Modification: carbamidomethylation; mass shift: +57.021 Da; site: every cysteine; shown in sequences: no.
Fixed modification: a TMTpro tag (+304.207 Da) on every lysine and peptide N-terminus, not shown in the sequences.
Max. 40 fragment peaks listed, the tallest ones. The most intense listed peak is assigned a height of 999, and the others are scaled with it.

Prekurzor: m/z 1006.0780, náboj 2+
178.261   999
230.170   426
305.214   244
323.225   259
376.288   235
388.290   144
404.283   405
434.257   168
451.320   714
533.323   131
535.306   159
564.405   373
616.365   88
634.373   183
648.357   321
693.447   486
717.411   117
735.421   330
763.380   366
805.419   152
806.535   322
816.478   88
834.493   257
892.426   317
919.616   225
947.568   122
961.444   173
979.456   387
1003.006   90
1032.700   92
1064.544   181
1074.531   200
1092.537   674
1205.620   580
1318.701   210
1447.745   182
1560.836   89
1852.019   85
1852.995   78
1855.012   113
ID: VEDDESLLLELK
Conf.: 99%
Mods: only the fixed ones
Molecular formula: C77[13C]14H153N15[15N]4O30
Precursor error: +1.6 ppm
Intensity explained: 64%
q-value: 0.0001
From protein: Caveolae-associated protein 4 (Cavin4, A2AMM0)
Protein positions: 348-359
Species: Mus musculus
Neutral mass: 2010.141 Da
Residues whose order the peaks leave open: none
What each peak is: 305.21 intact tag, 376.29 a1, 404.28 b1, 451.32 y1, 533.32 b2, 564.41 y2, 648.36 b3, 693.45 y3, 763.38 b4, 806.54 y4, 892.43 b5, 919.62 y5, 961.44 b6-18, 979.46 b6, 1032.70 y6, 1064.54 a7, 1074.53 b7-18, 1092.54 b7, 1205.62 b8, 1318.70 b9, 1447.75 b10, 1560.84 b11

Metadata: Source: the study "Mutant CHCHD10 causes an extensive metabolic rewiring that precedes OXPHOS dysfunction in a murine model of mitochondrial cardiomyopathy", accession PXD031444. The biological material was derived from Mus musculus. Recorded for this sample: material: heart. The proteins underwent trypsin digestion. Acquisition details: instrument Orbitrap Fusion Lumos, fragmentation HCD.